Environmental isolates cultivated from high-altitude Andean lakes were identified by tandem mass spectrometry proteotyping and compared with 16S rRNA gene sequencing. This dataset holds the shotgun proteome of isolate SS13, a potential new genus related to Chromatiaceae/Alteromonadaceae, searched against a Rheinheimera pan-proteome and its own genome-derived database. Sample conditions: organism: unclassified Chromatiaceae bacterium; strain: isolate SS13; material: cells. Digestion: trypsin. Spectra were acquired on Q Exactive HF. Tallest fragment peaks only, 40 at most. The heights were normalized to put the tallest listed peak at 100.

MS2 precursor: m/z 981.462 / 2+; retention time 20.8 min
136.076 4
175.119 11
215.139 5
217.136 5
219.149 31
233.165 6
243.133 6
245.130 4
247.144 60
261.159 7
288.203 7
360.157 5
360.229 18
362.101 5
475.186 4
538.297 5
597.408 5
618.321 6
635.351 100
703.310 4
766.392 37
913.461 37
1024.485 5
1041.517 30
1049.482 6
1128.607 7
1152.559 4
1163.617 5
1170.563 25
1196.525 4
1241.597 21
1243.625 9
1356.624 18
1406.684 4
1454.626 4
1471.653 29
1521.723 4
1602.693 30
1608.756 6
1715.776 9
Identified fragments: y1 at 175.119; y2 at 288.203; y4 at 538.297; y5 at 635.351; y6 at 766.392; y7 at 913.461; y8 at 1041.517; y9 at 1170.563; y10 at 1241.597; y11 at 1356.624; y12 at 1471.653; y13 at 1602.693; y14 at 1715.776; b2 at 247.144; b3 at 360.229; b10 at 1196.525; y5-17 at 618.321; y8-17 at 1024.485; y9-18 at 1152.559; y12-17 at 1454.626; b6-18 at 703.310; a2 at 219.149; IM-28 internal at 217.136; FI-28 internal at 233.165; IM internal at 245.130; FI internal at 261.159; IMD internal at 360.157; MDD internal at 362.101; IMDD internal at 475.186; Y immonium at 136.076
Peptide: VFIMDDAEQFMPSYLR
Match confidence: 99%
Modifications: none; Chemical formula: C89H132N20O26S2; Theoretical neutral mass: 1960.9063 Da; Matched intensity: 90%; Bond coverage: 13 of 15; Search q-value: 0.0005; Stretches of unproven order: V1-F2, S13-Y14